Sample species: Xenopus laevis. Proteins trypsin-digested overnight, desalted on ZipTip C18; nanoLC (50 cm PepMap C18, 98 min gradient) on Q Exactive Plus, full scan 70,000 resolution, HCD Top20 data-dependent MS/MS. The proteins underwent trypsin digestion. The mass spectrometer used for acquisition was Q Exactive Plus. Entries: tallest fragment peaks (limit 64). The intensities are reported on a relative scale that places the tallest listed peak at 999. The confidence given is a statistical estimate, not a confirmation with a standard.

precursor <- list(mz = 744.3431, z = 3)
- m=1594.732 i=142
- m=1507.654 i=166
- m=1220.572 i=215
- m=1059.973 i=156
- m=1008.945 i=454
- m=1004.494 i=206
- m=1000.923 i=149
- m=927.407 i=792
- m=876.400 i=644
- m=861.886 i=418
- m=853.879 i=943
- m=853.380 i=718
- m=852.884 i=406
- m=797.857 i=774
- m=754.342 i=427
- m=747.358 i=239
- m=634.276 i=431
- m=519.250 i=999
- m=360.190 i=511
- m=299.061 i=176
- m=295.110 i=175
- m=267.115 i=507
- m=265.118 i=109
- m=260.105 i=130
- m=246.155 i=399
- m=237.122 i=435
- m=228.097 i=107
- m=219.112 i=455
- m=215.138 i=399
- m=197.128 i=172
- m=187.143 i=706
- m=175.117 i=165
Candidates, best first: {"LTYMQSGTESEKELDSGEAR": "very high"}
Explained intensity: 89%; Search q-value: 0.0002; Observed mass: 2230.007 Da; Stretches of unproven order: L1-T2, G7-E9, S10-E11, S16-E18
Ion assignments: 175.117 [y1]; 246.155 [y2]; 519.250 [y5]; 634.276 [y6]; 747.358 [y7]; 876.400 [y8]; 1004.494 [y9]; 1220.572 [y11]; 754.342 [y14(2+)]; 797.857 [y15(2+)]; 861.886 [y16(2+)]; 927.407 [y17(2+)]; 1008.945 [y18(2+)]; 215.138 [b2]; 852.884 [y16-18(2+)]; 853.380 [y16-17(2+)]; 197.128 [b2-18]; 360.190 [b3-18]; 187.143 [a2]; 237.122 [TY-28 internal]; 260.105 [MQ internal]; 265.118 [TY internal]; 267.115 [YM-28 internal]; 295.110 [YM internal]; 853.879 [y16-17(2+) isotope]